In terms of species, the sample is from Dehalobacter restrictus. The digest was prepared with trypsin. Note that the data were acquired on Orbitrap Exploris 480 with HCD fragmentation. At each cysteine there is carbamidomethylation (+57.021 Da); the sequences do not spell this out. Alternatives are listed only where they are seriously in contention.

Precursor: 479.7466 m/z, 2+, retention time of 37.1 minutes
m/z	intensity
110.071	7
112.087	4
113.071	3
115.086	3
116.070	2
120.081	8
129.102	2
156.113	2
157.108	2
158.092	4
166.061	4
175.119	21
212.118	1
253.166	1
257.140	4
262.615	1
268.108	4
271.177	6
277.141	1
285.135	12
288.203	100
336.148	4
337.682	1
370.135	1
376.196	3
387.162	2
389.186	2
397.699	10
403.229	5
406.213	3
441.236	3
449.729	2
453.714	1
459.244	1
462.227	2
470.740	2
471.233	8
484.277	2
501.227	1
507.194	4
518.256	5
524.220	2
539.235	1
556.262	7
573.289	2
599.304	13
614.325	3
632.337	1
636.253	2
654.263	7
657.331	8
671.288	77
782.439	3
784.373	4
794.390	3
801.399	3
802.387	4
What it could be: {"FHRDDLR": "99%"}
Modified residues: none
Formula: C41H63N15O12
Calculated monoisotopic mass: 957.4781 Da
Error: +0.6 ppm
Explained intensity: 81%
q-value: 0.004
Protein match: Aspartate-semialdehyde dehydrogenase (asd, A0A857DJ97)
Precursor neutral mass: 957.479 Da
Cleavage: one end was not made by the enzyme
Residues whose order the peaks leave open: none
Fragment matches:
110.071	7	Imm-H
112.087	4	Imm-R-NH3
113.071	3	?
115.086	3	?
116.070	2	?
120.081	8	Imm-F
129.102	2	?
156.113	2	?
157.108	2	y_1-H2O
158.092	4	y_1-NH3
166.061	4	?
175.119	21	y_1
212.118	1	?
253.166	1	?
257.140	4	a_2
262.615	1	?
268.108	4	?
271.177	6	y_2-NH3
277.141	1	?
285.135	12	b_2
288.203	100	y_2
336.148	4	b_5 2+
337.682	1	y_5 2+
370.135	1	?
376.196	3	?
387.162	2	internal RDD
389.186	2	?
397.699	10	y_6-NH3 2+
403.229	5	y_3
406.213	3	y_6 2+
441.236	3	b_3
449.729	2	?
453.714	1	?
459.244	1	?
462.227	2	?
470.740	2	precursor-H2O 2+
471.233	8	precursor-NH3 2+
484.277	2	?
501.227	1	y_4-NH3
507.194	4	?
518.256	5	y_4
524.220	2	internal HRDD
539.235	1	b_4-NH3
556.262	7	b_4
573.289	2	?
599.304	13	?
614.325	3	?
632.337	1	?
636.253	2	?
654.263	7	b_5-NH3
657.331	8	y_5-NH3
671.288	77	b_5
782.439	3	?
784.373	4	b_6
794.390	3	y_6-NH3
801.399	3	?
802.387	4	?